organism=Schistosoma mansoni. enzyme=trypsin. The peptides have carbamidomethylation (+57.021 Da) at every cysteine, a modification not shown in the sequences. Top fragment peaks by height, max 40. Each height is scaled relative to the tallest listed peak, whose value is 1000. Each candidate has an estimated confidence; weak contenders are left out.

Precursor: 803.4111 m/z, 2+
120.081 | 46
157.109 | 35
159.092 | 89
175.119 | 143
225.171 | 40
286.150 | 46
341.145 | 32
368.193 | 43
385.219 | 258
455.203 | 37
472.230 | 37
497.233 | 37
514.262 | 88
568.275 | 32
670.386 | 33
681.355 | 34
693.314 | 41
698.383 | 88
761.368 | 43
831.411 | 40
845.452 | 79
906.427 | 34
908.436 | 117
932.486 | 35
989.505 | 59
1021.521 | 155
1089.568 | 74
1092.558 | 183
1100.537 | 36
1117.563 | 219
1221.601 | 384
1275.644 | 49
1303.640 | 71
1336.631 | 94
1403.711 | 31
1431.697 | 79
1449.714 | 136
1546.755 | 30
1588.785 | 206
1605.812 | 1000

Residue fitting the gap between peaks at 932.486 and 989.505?
The residue mass of glycine (G) is 57.021, which matches the gap of 57.019.

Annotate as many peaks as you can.
120.081 [immonium F]; 157.109 [y1-H2O]; 159.092 [immonium W]; 175.119 [y1]; 286.150 [y2-NH3]; 368.193 [b3-NH3]; 385.219 [b3]; 472.230 [y3-NH3]; 497.233 [b4-NH3]; 514.262 [b4]; 568.275 [b5-NH3]; 670.386 [a6]; 681.355 [b6-NH3]; 698.383 [b6]; 761.368 [y6]; 845.452 [b7]; 908.436 [y7]; 932.486 [b8]; 989.505 [b9]; 1021.521 [y8]; 1089.568 [a10]; 1092.558 [y9]; 1100.537 [b10-NH3]; 1117.563 [b10]; 1221.601 [y10]; 1275.644 [a11]; 1303.640 [b11]; 1336.631 [y11]; 1403.711 [a12]; 1431.697 [b12]; 1449.714 [y12]; 1605.812 [p]

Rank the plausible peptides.
RLDEAIFSGQWQR 0.99

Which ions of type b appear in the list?
b3, b4, b6, b7, b8, b9, b10, b11 and b12.

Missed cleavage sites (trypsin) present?
1 in total, after R1.

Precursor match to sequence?
Against the calculated m/z of 803.4102, the error is +1.1 ppm.

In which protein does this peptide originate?
Calpain (P27730), residues 412 to 424 (other genes whose proteins hold it: 1).